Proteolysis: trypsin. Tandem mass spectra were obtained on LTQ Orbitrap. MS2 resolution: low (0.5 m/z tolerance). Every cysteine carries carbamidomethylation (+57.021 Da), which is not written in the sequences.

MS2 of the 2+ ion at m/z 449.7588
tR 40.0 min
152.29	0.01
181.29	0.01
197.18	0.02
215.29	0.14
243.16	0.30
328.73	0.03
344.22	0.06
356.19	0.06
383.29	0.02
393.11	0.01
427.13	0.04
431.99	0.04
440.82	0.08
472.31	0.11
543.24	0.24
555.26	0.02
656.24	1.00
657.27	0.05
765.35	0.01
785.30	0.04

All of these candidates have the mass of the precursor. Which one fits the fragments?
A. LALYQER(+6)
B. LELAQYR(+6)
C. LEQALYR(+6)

B, peptide LELAQYR(+6). Count of matched b and y ions: 3 for A, 12 for B and 8 for C.

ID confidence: 0.99
Fragment ions:
- 215.29: a2
- 243.16: b2
- 328.73: y5++
- 344.22: y2
- 356.19: b3
- 427.13: b4
- 440.82: p-H2O++
- 472.31: y3
- 543.24: y4
- 555.26: b5
- 656.24: y5
- 657.27: y5 isotope
- 785.30: y6